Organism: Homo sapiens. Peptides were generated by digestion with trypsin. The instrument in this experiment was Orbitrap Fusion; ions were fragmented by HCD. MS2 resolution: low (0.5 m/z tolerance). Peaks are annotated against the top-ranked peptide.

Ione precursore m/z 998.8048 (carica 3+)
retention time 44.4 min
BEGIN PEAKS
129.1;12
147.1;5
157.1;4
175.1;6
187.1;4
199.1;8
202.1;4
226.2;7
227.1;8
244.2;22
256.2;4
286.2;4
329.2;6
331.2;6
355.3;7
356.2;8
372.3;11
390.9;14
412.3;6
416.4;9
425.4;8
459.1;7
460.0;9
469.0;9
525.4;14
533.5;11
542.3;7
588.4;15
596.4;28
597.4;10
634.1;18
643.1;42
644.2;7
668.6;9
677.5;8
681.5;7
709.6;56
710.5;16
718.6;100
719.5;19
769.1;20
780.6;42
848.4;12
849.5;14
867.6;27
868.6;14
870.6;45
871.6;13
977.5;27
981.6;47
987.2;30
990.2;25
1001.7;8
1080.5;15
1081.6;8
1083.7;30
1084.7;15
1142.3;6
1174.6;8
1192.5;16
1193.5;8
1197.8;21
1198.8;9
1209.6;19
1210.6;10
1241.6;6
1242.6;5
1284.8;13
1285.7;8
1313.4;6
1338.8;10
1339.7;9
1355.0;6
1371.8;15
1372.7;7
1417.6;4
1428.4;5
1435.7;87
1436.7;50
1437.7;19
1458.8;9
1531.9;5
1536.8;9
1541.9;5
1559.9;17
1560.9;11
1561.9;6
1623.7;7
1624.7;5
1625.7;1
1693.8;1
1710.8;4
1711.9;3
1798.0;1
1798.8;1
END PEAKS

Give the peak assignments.
129.1: y1-H2O or a1 | 147.1: y1 | 226.2: y2-H2O | 227.1: y2-NH3 | 244.2: y2 | 372.3: y3 | 390.9: b8++ | 412.3: b4 | 525.4: b5 | 588.4: y5 | 596.4: b6 | 597.4: b6 13C | 643.1: b13++ | 677.5: b14-H2O++ | 681.5: a7 | 709.6: b7 | 710.5: b7 13C | 718.6: y12++ | 719.5: y6 | 769.1: y13++ | 780.6: b8 or b16++ | 848.4: y7 | 867.6: b9 | 868.6: b9 13C | 977.5: y8 | 1080.5: y9 | 1081.6: y9 13C | 1083.7: b11 | 1084.7: b11 13C | 1192.5: y10-NH3 | 1193.5: y10-NH3 13C | 1197.8: b12 | 1198.8: b12 13C | 1209.6: y10 | 1210.6: y10 13C | 1284.8: b13 | 1285.7: b13 13C | 1338.8: y11 | 1339.7: y11 13C | 1371.8: b14 | 1372.7: b14 13C | 1417.6: y12-H2O | 1435.7: y12 | 1436.7: y12 13C | 1458.8: b15 | 1536.8: y13 | 1541.9: b16-H2O | 1559.9: b16 | 1560.9: b16 13C | 1623.7: y14 | 1624.7: y14 13C | 1710.8: y15 | 1711.9: y15 13C | 1798.0: y16 | 1798.8: y16 13C

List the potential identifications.
RLAALALASSENSSSTPEECEEMSEKPK
ID confidence: very high, 99%